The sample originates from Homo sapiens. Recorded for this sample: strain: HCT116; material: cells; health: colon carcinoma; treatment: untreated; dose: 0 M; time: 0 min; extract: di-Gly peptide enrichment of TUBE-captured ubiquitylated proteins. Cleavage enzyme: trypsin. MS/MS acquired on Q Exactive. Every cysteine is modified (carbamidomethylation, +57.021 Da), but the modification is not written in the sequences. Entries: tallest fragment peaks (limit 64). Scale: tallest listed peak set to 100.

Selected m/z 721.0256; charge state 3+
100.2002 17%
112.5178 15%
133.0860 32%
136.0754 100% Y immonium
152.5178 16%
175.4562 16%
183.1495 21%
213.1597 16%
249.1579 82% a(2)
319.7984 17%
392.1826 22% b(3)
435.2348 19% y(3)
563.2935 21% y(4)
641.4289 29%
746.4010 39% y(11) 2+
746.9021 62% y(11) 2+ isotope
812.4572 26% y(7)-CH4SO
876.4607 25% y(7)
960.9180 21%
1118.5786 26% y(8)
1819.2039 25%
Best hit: IYDYDPLYK(+114.04)EALQM(+15.99)LR 90%
PTMs: a diglycine remnant of ubiquitin on K9 and oxidation on M14
Molecular formula: C98H149N23O30S
Calculated monoisotopic mass: 2160.0561 Da
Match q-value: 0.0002
Neutral mass: 2160.055 Da